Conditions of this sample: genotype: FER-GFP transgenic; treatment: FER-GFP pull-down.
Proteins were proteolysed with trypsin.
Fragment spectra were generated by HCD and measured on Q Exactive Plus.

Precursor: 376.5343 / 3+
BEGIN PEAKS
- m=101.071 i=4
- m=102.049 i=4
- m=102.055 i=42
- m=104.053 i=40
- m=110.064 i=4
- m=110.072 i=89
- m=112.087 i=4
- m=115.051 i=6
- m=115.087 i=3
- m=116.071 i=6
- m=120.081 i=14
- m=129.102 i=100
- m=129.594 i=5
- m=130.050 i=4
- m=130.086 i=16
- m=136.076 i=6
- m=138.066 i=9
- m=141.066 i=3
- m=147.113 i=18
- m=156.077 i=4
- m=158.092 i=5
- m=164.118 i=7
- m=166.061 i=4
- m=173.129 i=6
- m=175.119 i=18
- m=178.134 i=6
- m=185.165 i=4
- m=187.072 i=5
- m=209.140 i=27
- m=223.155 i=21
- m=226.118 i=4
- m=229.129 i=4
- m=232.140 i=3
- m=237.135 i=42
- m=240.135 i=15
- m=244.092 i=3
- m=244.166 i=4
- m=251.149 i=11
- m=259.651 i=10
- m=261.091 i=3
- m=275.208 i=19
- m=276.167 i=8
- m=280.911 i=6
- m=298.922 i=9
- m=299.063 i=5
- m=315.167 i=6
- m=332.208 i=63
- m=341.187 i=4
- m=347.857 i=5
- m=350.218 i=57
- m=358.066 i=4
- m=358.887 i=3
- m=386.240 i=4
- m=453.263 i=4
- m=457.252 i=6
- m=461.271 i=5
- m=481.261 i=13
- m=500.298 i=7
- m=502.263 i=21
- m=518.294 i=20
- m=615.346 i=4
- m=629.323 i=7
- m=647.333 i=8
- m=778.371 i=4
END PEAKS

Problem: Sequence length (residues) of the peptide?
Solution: 10 residues in total.

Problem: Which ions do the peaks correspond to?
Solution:
y1-H2O	129.102
Imm-H	110.072
b3-H2O	332.208
b3	350.218
b2	237.135
Imm-E	102.055
Imm-M	104.053
a2	209.140
y5	518.294
y2	275.208
y1	147.113
y1-NH3	130.086
b4	481.261
y5(2+)	259.651
y6	647.333
y6-H2O	629.323
y6-H2O(2+)	315.167
internal-GG	115.051
y2-NH3(2+)	129.594
y4	461.271
internal-EG	187.072
b2-H2O(2+)	110.064
a4	453.263
y7	778.371
y3-H2O	386.240
internal-EGG	244.092
internal-ME	261.091

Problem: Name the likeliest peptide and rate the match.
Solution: HVIMEGGEKK [0.99]

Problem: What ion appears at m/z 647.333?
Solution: That peak, m/z 647.333, is y6: the last 6 residues (EGGEKK), charge 1+.

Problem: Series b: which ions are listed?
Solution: b2, b3 and b4.

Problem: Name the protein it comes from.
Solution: FT-interacting protein 4 (FTIP4, Q9C8H3), residues 310 to 319 (shared; other genes: 1).